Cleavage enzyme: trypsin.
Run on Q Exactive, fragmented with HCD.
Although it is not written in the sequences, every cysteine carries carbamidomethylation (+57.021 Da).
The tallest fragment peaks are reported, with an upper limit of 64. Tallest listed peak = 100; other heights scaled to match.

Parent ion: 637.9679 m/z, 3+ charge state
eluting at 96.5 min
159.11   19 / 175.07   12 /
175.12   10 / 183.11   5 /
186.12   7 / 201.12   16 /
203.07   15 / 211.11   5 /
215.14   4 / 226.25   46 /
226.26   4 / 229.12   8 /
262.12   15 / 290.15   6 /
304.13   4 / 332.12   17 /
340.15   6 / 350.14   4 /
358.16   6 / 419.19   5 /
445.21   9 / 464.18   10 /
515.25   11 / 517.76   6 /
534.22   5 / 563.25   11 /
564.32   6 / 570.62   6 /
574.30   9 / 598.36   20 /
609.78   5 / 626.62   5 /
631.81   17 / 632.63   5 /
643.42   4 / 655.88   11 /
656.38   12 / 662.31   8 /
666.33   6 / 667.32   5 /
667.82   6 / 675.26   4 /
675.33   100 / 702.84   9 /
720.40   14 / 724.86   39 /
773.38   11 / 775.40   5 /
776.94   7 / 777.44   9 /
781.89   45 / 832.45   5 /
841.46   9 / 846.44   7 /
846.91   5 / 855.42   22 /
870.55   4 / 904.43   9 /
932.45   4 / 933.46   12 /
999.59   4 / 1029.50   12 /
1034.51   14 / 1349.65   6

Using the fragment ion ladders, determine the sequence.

The precursor at m/z 637.9679, charge 3+, has a neutral mass of 1910.882 Da.

y ladder from the C-terminus, baseline water + proton = 19.018:
y1 175.12: +156.10 = R
y2 290.15: +115.03 = D
y3 419.19: +129.04 = E
y4 534.22: +115.03 = D
y5 662.31: +128.09 = K
y6 775.40: +113.09 = L/I
y7 846.44: +71.04 = A
y8 933.46: +87.02 = S
y9 1034.51: +101.05 = T
y(n) 1349.65: +315.14 = a gap, perhaps E + W
Difference between MH+ and the last y ion: 562.24 = a gap that this step does not resolve

b series from the N-terminal end, starting value H+ (1.007):
b2 203.07: +202.06 = a gap, perhaps A + M, or D + S
b3 350.14: +147.07 = F
b4 464.18: +114.04 = N
b5 563.25: +99.07 = V

These singly charged ions give only part of the sequence: (202.06 Da)FNV(315.14 Da)TSALKDEDR. Any L could be I.

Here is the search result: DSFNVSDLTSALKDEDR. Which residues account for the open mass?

The gap of 202.06 is DS, calculated 202.059.
The gap of 315.14 is SDL, calculated 315.143.
Its calculated mass is 1910.886 Da, and the precursor gives 1910.882.

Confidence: 99%
Peaks accounted for:
m/z 175.07: a2
m/z 175.12: y1
m/z 201.12: internal DL-CO
m/z 203.07: b2
m/z 215.14: internal LT
m/z 229.12: internal DL
m/z 262.12: internal FN
m/z 290.15: y2
m/z 332.12: b3-H2O
m/z 350.14: b3
m/z 419.19: y3
m/z 464.18: b4
m/z 517.76: y9 2+
m/z 534.22: y4
m/z 563.25: b5
m/z 570.62: y15 3+
m/z 574.30: y10 2+
m/z 631.81: y11 2+
m/z 662.31: y5
m/z 666.33: y12-H2O 2+
m/z 675.33: y12 2+
m/z 724.86: y13 2+
m/z 773.38: y14-NH3 2+
m/z 775.40: y6
m/z 781.89: y14 2+
m/z 846.44: y7
m/z 846.91: y15-NH3 2+
m/z 855.42: y15 2+
m/z 933.46: y8
m/z 1034.51: y9
m/z 1349.65: y12